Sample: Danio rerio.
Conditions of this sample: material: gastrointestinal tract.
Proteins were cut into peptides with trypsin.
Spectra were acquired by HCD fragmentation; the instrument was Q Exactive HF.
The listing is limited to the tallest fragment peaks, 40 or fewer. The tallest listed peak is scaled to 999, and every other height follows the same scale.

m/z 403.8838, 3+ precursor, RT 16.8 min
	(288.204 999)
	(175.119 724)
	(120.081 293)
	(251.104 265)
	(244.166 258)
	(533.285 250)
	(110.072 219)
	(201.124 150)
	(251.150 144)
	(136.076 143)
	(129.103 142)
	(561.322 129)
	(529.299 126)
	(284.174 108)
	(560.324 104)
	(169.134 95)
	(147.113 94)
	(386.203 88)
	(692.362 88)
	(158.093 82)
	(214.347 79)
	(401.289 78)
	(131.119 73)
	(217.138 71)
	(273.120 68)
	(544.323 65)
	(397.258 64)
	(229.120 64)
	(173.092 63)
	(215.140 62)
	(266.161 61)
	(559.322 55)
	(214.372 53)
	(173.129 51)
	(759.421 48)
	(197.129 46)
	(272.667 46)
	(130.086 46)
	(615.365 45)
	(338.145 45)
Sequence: AEHLGSAFLHK (prob. 99%)
Modified residues: none | Chemical formula: C55H84N16O15 | Monoisotopic mass: 1208.6302 Da | Backbone bonds with an ion: 7 of 10 | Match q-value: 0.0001 | Protein's organism: Danio rerio | Neutral mass: 1208.630 Da | Order not fixed by the main ion series: A1-H3, G5-S6
Peaks accounted for: 110.072 = H immonium; 120.081 = F immonium; 129.103 = y1-H2O; 130.086 = y1-NH3; 147.113 = y1; 173.092 = a2; 266.161 = y2-H2O; 272.667 = y4++; 284.174 = y2; 338.145 = b3; 397.258 = y3; 544.323 = y4; 615.365 = y5; 759.421 = y7